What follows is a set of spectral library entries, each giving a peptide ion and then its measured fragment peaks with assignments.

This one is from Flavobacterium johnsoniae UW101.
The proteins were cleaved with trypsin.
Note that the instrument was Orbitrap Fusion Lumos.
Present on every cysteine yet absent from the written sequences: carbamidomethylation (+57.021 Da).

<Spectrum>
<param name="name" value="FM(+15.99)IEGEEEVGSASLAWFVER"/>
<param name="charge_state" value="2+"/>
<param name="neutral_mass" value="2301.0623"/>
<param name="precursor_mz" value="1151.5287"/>
<msms>
<Peak mz="169.133" intensity="33"/>
<Peak mz="175.118" intensity="32" assignment="y1"/>
<Peak mz="183.148" intensity="13"/>
<Peak mz="197.127" intensity="74"/>
<Peak mz="214.085" intensity="86"/>
<Peak mz="227.102" intensity="16"/>
<Peak mz="254.149" intensity="21"/>
<Peak mz="295.110" intensity="65" assignment="b2"/>
<Peak mz="310.210" intensity="13"/>
<Peak mz="345.158" intensity="14"/>
<Peak mz="375.095" intensity="21"/>
<Peak mz="425.206" intensity="14"/>
<Peak mz="425.237" intensity="83"/>
<Peak mz="474.164" intensity="13"/>
<Peak mz="496.275" intensity="72"/>
<Peak mz="550.297" intensity="36" assignment="y4"/>
<Peak mz="599.387" intensity="27"/>
<Peak mz="645.297" intensity="21"/>
<Peak mz="709.292" intensity="21"/>
<Peak mz="736.373" intensity="33" assignment="y5"/>
<Peak mz="838.432" intensity="14"/>
<Peak mz="920.502" intensity="15" assignment="y7"/>
<Peak mz="922.591" intensity="16"/>
<Peak mz="957.471" intensity="14"/>
<Peak mz="1007.514" intensity="22" assignment="y8"/>
<Peak mz="1008.533" intensity="16"/>
<Peak mz="1078.562" intensity="26" assignment="y9"/>
<Peak mz="1165.596" intensity="20" assignment="y10"/>
<Peak mz="1222.612" intensity="100" assignment="y11"/>
<Peak mz="1321.684" intensity="42" assignment="y12"/>
<Peak mz="1401.708" intensity="13"/>
<Peak mz="1433.228" intensity="13"/>
<Peak mz="1450.721" intensity="43" assignment="y13"/>
<Peak mz="1451.704" intensity="17"/>
<Peak mz="1579.760" intensity="30" assignment="y14"/>
<Peak mz="1644.794" intensity="18"/>
<Peak mz="1708.814" intensity="13" assignment="y15"/>
<Peak mz="1765.814" intensity="28" assignment="y16"/>
<Peak mz="1766.843" intensity="27"/>
<Peak mz="1894.859" intensity="19" assignment="y17"/>
</msms>
</Spectrum>
Assignment confidence: firm, 99%